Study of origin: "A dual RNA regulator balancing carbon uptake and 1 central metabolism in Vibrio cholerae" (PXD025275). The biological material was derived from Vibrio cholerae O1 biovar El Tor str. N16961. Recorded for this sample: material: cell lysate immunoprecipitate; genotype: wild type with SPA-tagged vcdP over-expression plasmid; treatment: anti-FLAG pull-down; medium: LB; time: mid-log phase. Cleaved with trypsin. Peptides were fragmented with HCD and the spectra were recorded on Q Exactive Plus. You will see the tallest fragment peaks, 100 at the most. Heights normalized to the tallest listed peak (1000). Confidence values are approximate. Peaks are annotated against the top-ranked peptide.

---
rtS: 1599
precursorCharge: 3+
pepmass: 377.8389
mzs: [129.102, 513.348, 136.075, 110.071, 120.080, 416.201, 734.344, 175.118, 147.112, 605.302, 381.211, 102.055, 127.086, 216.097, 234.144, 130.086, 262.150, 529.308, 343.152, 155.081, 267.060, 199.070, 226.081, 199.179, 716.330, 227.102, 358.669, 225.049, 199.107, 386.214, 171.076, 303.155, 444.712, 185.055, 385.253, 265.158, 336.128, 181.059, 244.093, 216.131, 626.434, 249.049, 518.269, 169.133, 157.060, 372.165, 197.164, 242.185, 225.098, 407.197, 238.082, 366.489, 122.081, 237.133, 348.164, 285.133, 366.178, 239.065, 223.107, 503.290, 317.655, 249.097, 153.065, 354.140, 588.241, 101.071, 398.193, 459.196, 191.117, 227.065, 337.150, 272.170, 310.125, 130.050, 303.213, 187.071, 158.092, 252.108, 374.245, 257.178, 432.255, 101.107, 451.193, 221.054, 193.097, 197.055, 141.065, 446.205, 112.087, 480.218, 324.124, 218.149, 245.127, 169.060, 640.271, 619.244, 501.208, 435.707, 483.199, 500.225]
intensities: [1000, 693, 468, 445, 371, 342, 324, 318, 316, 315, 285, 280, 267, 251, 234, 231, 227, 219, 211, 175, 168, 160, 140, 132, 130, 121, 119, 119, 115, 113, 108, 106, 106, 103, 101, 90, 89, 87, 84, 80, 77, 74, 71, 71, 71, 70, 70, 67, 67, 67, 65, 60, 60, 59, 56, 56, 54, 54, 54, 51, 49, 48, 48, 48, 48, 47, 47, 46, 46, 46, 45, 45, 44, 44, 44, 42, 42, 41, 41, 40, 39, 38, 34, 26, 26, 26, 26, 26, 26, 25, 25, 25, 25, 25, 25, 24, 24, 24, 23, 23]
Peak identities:
| m/z | ion |
|---|---|
| 147.112 | y1 +K |
| 234.144 | y2 +S |
| 381.211 | y3 +F |
| 518.269 | y4 +H |
| 605.302 | y5 +S |
| 303.155 | y5++ |
| 734.344 | y6 +E |
| 416.201 | y7++ +P |
| 444.712 | y8++ +G |
| 244.093 | b2 +NE |
| 129.102 | y1-H2O |
| 130.086 | y1-NH3 |
| 216.131 | y2-H2O |
| 716.330 | y6-H2O |
| 358.669 | y6-H2O++ |
| 407.197 | y7-H2O++ |
| 435.707 | y8-H2O++ |
| 500.225 | y9-H2O++ |
| 226.081 | b2-H2O |
| 227.065 | b2-NH3 |
| 216.097 | a2 |
| 372.165 | p-NH3+++ |
| 336.128 | internal-ESH-H2O |
| 354.140 | internal-ESH |
| 451.193 | internal-PESH |
| 459.196 | internal-SHFS |
| 501.208 | internal-ESHF |
| 101.107 | K immonium |
| 102.055 | E immonium |
| 110.071 | H immonium |
| 120.080 | F immonium |
Matches:
  NEGPESHFSK [99%]
Calculated mass: 1130.4993 Da
Error: -3.9 ppm
Matched intensity: 48%
Cleavages seen: 8 of 9
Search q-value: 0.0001
Neutral mass: 1130.495 Da